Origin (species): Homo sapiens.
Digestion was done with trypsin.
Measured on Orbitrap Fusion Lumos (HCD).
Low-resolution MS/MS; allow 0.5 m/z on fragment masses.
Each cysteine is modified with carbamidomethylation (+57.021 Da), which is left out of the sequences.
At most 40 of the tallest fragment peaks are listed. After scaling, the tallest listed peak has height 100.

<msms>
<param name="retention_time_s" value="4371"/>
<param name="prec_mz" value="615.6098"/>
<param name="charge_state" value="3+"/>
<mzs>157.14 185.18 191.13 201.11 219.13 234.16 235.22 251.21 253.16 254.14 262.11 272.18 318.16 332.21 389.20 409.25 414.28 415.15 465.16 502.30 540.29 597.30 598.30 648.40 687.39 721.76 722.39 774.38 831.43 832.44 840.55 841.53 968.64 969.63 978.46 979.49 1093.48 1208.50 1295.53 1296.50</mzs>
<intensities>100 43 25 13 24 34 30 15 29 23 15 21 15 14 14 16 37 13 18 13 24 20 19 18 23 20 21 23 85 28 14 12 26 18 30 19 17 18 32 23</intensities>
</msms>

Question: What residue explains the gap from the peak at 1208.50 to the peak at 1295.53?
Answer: Observed difference: 87.03. Matching residue: serine (S). Residue mass: 87.03.

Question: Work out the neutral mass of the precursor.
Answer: Using (m/z − 1.00728) × 3, the mass is 1843.808 Da.

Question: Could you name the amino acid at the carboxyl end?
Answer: H = histidine.

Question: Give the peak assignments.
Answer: 157.14 = a2, 185.18 = b2, 253.16 = y2, 272.18 = b3, 409.25 = y3, 540.29 = y4, 648.40 = y11 2+, 687.39 = y5, 721.76 = y12 2+, 774.38 = y6, 831.43 = y7, 832.44 = y7 isotope, 978.46 = y8, 979.49 = y8 isotope, 1093.48 = y9, 1208.50 = y10, 1295.53 = y11, 1296.50 = y11 isotope

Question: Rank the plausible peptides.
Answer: ALSMFSDDFGSFMRPH, confident, 99%

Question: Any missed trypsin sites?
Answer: None present.

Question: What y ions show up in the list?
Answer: y2, y3, y4, y5, y6, y7, y8, y9, y10, y11 and y12.